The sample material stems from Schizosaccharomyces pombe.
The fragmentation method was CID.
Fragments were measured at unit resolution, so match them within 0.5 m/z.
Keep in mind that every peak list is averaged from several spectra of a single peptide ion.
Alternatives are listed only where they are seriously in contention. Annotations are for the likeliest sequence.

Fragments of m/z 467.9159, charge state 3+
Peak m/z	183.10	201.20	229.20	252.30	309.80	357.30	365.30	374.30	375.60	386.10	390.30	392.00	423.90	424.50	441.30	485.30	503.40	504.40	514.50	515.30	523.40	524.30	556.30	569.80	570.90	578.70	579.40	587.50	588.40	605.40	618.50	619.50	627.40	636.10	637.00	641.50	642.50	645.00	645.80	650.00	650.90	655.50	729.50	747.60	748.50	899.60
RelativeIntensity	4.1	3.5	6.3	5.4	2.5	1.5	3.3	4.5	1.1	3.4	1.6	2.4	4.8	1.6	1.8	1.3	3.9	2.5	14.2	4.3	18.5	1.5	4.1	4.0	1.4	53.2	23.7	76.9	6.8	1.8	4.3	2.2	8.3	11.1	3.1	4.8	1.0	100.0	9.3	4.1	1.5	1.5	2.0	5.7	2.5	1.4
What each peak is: y3 +RSK (390.30); y4 +L (503.40); y4^2 (252.30); y5 +D (618.50); y5^2 (309.80); y6 +E (747.60); y6^2 (374.30); y7^2 +V (423.90); y9^2 +QA (523.40); y10^2 +Q (587.50); y11^2 +D (645.00); b2 +LD (229.20); b5 +QQA (556.30); b6 +V (655.50); y6-H2O (729.50); y6-H2O^2 (365.30); y9-H2O^2 (514.50); y11-H2O^2 (636.10); a2 (201.20); a6 (627.40); y6 iso1 (748.50)
Likeliest peptide: LDQQAVEDLRSK
Certainty: very strong
Other possibilities: none close
Formula: C58H100N18O22 | Calculated monoisotopic mass: 1400.7260 Da | Intensity explained: 66% | Bond coverage: 8 of 11 | Protein: Iron-sulfur cluster biogenesis chaperone, mitochondrial (ssc1, P22774) | Position in protein: 600-611 | Organism: Schizosaccharomyces pombe | Stretches of unproven order: Q4-A5, R10-K12